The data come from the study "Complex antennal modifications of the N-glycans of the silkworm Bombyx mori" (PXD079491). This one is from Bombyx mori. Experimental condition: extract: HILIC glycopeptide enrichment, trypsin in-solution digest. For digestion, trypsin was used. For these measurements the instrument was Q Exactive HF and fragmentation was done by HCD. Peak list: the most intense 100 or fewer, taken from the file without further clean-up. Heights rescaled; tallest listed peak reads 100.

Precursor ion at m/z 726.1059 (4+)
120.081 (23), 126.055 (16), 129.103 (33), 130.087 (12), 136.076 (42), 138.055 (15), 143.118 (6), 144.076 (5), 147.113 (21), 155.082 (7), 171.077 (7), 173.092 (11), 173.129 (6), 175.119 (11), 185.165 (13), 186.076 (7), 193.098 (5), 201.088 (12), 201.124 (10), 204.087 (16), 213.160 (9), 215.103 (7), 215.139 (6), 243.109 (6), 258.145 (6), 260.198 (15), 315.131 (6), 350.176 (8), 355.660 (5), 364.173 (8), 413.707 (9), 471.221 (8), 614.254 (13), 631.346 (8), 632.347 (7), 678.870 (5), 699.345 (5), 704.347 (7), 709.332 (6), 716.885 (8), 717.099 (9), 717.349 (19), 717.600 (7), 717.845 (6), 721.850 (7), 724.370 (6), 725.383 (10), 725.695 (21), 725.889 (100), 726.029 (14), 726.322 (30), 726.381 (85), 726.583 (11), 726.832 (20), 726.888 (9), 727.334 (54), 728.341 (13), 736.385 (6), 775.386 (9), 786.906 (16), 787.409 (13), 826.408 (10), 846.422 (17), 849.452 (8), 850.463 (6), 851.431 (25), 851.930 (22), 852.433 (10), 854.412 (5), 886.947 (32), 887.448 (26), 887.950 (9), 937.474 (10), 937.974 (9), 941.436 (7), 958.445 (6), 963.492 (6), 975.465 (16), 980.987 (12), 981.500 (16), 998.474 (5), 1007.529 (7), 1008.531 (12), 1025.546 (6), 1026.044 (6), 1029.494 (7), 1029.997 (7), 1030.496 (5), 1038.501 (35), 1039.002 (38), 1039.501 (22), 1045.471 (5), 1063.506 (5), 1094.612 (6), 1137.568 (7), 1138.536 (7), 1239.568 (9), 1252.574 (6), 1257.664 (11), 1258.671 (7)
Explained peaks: 147.113 -> y1 +K | 260.198 -> y2 +I | 724.370 -> y6 | 1257.664 -> y10 | 678.870 -> y11²⁺ +V | 736.385 -> y12²⁺ +D | 786.906 -> y13²⁺ +T | 851.431 -> y14²⁺ +E | 886.947 -> y15²⁺ +A | 937.474 -> y16²⁺ +T | 980.987 -> y17²⁺ +S | 1038.501 -> y18²⁺ +D | 704.347 -> y25⁴⁺ | 614.254 -> b6 | 364.173 -> b7²⁺ +L | 826.408 -> b8 +V | 413.707 -> b8²⁺ | 941.436 -> b9 +D | 471.221 -> b9²⁺ | 129.103 -> y1-H2O | 130.087 -> y1-NH3 | 1029.494 -> y18-H2O²⁺ | 709.332 -> b7-H2O | 355.660 -> b7-NH3²⁺ | 721.850 -> precursor-NH3⁴⁺ | 155.082 -> int TA-H2O | 173.092 -> int TA | 185.165 -> int LV-CO | 201.088 -> int AE | 213.160 -> int LV | 215.103 -> int VD | 215.139 -> int IT | 136.076 -> Y immonium | 787.409 -> y13²⁺ isotope | 851.930 -> y14²⁺ isotope | 852.433 -> y14²⁺ 2nd isotope | 887.448 -> y15²⁺ isotope | 887.950 -> y15²⁺ 2nd isotope | 937.974 -> y16²⁺ isotope | 1029.997 -> y18-H2O²⁺ isotope | 1030.496 -> y18-H2O²⁺ 2nd isotope | 1039.002 -> y18²⁺ isotope | 1039.501 -> y18²⁺ 2nd isotope | 1258.671 -> y10 isotope
Peptide call: SSHSTNLVDSTAETDVYITRPHDDIK 0.99
PTMs: none | Formula: C122H193N35O47 | Calculated mass: 2900.3788 Da | Error: +5.4 ppm | Share of listed intensity explained: 44% | Bonds covered: 15 of 25 | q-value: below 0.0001 | Stretches of unproven order: S2-N6, Y17-R20, P21-D24